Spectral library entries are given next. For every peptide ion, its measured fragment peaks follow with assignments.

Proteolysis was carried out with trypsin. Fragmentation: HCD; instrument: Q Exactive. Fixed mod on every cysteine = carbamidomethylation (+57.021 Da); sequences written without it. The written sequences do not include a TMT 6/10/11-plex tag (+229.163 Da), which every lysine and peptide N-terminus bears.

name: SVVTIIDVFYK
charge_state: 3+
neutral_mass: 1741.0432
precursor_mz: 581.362
m/z (Th)|int|label
101.073|12|
120.082|45|immonium F
136.078|14|immonium Y
176.194|9|
192.647|9|
197.338|10|
209.101|11|
220.326|9|
230.172|42|whole tag
240.746|11|
299.696|12|
314.819|9|
376.279|77|y(1)
407.170|10|
416.275|25|b(2)
447.317|32|
489.272|14|
515.345|36|b(3)
539.344|84|y(2)
546.384|12|
548.808|24|
562.804|27|
598.380|42|b(4)-H2O
616.392|100|b(4)
619.347|15|
619.851|23|
667.873|20|
686.415|60|y(3)
729.473|36|b(5)
785.480|20|y(4)
791.263|13|
799.528|13|
814.126|13|
900.508|18|y(5)
916.675|11|
957.586|43|b(7)
961.582|11|
982.892|13|
1205.250|12|
1220.656|12|
1238.677|13|
1562.926|12|
1731.615|12|
Probability correct: 0.99

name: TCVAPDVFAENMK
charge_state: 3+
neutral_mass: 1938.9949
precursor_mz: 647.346
m/z (Th)|int|label
101.072|9|
102.056|8|immonium E
103.056|3|
110.073|25|
120.082|100|immonium F
120.087|3|
136.077|28|
159.093|5|
173.151|6|
175.121|6|
176.162|5|
185.094|4|internal-PD-CO
188.162|7|
201.089|3|internal-AE
213.089|29|internal-PD
219.115|4|internal-FA
226.084|4|
230.173|74|whole tag
230.184|3|
248.184|5|
266.152|4|
272.194|5|
284.163|11|
312.158|11|internal-PDV
315.262|4|
331.185|7|
331.220|8|b(1)
341.219|4|
343.258|5|
345.200|7|
350.226|3|
352.284|3|
359.216|7|
376.280|79|y(1)
433.300|7|
442.327|4|
447.318|3|
472.302|3|
475.349|6|
487.312|9|
489.364|15|
491.254|16|b(2)
503.355|6|
507.321|19|y(2)
515.308|8|
529.323|6|
538.357|4|
539.348|4|
543.374|3|
553.340|4|
562.327|18|a(3)
562.381|13|
571.370|10|
580.370|10|
588.435|4|
590.323|30|b(3)
602.875|4|
604.338|7|y(3)-NH3
605.315|4|
614.378|14|
616.441|7|
621.367|24|y(3)
632.334|5|
633.367|6|a(4)
660.393|5|
660.893|8|
661.359|61|b(4)
672.417|6|
674.414|3|
679.440|7|
685.444|3|
688.900|3|
692.389|4|
699.440|4|
713.443|8|
732.394|3|y(4)-H2O
733.380|7|y(4)-NH3
739.432|4|
749.408|22|
752.612|3|
752.927|7|
803.442|3|y(5)-H2O
804.419|6|y(5)-NH3
817.446|6|
817.954|7|
821.447|14|y(5)
860.515|4|
868.485|4|
873.357|3|
873.442|70|b(6)
897.484|4|
899.510|13|
944.513|5|a(7)
968.515|7|y(6)
972.511|24|b(7)
1073.560|3|
1126.637|6|
1134.678|4|
1138.691|4|
1780.176|4|
Probability correct: 0.99

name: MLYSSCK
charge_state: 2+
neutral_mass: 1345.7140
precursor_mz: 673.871
m/z (Th)|int|label
101.072|4|
102.056|5|
110.073|24|
112.089|3|
114.283|2|
120.082|7|
133.045|3|immonium C(cam)
136.077|8|immonium Y
158.094|4|
167.094|4|
171.078|7|
173.130|3|
173.151|6|
175.121|8|
175.159|3|
176.162|4|
182.130|2|
184.098|2|
186.155|4|
188.162|5|
229.169|2|
230.161|3|
230.172|100|whole tag
248.183|11|
251.105|2|internal-YS
287.195|3|
313.246|2|
333.219|21|a(1)
359.202|5|
361.214|45|b(1)
376.279|24|y(1)
430.712|14|
435.256|2|
446.304|10|a(2)
463.312|10|
474.299|27|b(2)
479.278|2|
504.338|4|
505.322|4|
508.305|3|
536.312|8|y(2)
609.371|4|a(3)
623.345|12|y(3)
637.363|14|b(3)
661.433|3|
663.428|8|
710.379|18|y(4)
724.395|7|b(4)
793.421|3|b(5)-H2O
873.443|14|y(5)
876.693|3|
971.455|4|b(6)
986.526|12|y(6)
989.471|4|
1117.556|7|
1188.606|13|
1189.609|16|
1190.821|3|
1191.618|16|
1202.618|3|
Probability correct: 0.99